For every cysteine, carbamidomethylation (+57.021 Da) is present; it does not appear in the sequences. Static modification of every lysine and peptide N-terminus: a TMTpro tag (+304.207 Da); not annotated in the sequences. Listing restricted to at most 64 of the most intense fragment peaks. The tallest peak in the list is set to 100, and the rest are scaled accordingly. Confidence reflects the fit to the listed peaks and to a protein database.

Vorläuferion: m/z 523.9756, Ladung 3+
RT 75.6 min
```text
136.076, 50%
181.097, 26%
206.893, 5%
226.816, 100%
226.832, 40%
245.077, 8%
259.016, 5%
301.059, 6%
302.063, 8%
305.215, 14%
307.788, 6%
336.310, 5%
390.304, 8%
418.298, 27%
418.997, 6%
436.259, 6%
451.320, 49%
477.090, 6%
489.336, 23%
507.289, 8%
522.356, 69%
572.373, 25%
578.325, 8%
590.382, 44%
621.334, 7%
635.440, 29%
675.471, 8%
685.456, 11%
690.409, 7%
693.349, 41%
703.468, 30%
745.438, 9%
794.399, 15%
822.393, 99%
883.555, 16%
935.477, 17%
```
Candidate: SWDEIIAK (confidence 99%)
Modified residues: only the fixed ones
Chemical formula: C60[13C]14H118N12[15N]4O20
Calculated mass: 1568.9059 Da
Mass error: -0.6 ppm
Backbone bonds with an ion: 6 of 7
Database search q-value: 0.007
Order not fixed by the main ion series: S1-W2
Identified fragments: 305.215 whole tag, 451.320 y1, 522.356 y2, 578.325 b2, 635.440 y3, 693.349 b3, 794.399 a4, 822.393 b4, 935.477 b5

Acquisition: Enzyme: trypsin. Data acquired on Orbitrap Fusion Lumos.